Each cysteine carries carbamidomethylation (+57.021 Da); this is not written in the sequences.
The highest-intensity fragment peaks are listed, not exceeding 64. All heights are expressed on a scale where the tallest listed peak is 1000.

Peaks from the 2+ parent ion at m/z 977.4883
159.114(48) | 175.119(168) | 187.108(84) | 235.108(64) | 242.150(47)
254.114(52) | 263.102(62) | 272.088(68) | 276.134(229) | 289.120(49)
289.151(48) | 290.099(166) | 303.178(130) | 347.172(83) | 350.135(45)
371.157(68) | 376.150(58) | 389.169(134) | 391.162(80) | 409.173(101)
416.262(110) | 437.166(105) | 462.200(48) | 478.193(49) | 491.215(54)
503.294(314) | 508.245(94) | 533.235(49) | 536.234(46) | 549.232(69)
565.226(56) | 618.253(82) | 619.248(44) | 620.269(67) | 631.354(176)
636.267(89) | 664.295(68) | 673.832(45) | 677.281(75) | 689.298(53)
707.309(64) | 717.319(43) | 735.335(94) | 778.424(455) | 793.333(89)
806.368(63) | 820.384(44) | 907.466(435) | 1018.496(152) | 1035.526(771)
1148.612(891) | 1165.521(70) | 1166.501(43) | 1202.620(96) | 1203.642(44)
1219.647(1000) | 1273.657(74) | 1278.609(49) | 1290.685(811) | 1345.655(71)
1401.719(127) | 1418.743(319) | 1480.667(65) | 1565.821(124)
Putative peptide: VSSDFQAALQEFQSLQR 0.99
Monoisotopic mass: 1952.9592 Da
Precursor mass error: +1.5 ppm
Intensity explained: 84%
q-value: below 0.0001
Protein's organism: Gibberella zeae
Neutral mass: 1952.962 Da
Order not shown by the fragments: V1-S2, S3-D4
Peak labels: a2 = 159.114, y1 = 175.119, b2 = 187.108, internal DF-CO = 235.108, internal LQ = 242.150, internal DF = 263.102, internal SSD-H2O = 272.088, internal FQ = 276.134, internal SSD = 290.099, y2 = 303.178, internal FQA = 347.172, internal SDF = 350.135, b4-H2O = 371.157, b4 = 389.169, internal DFQ = 391.162, y3 = 416.262, internal SSDF = 437.166, internal DFQA = 462.200, internal SDFQ = 478.193, y4 = 503.294, a5 = 508.245, internal QEFQ = 533.235, b5 = 536.234, y5 = 631.354, b6 = 664.295, b7-H2O = 717.319, b7 = 735.335, y6 = 778.424, b8 = 806.368, y7 = 907.466, y8-NH3 = 1018.496, y8 = 1035.526, y9 = 1148.612, y10-NH3 = 1202.620, y10 = 1219.647, y11-NH3 = 1273.657, y11 = 1290.685, y12-NH3 = 1401.719, y12 = 1418.743, y13 = 1565.821

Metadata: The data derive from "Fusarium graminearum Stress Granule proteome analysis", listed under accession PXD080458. Source species: Fusarium graminearum. The study characterises heat shock-induced stress granule-like structures in the wheat pathogen Fusarium graminearum, using purification followed by RNA-seq and proteomics. Proteins in the stress granule-enriched fraction were compared with whole-cell lysate under heat shock to find putative stress granule components, such as the mRNA export factor FgYra1. Experimental condition: extract: stress granule-enriched fraction. Digestion protease: trypsin. Instrument used: Q Exactive.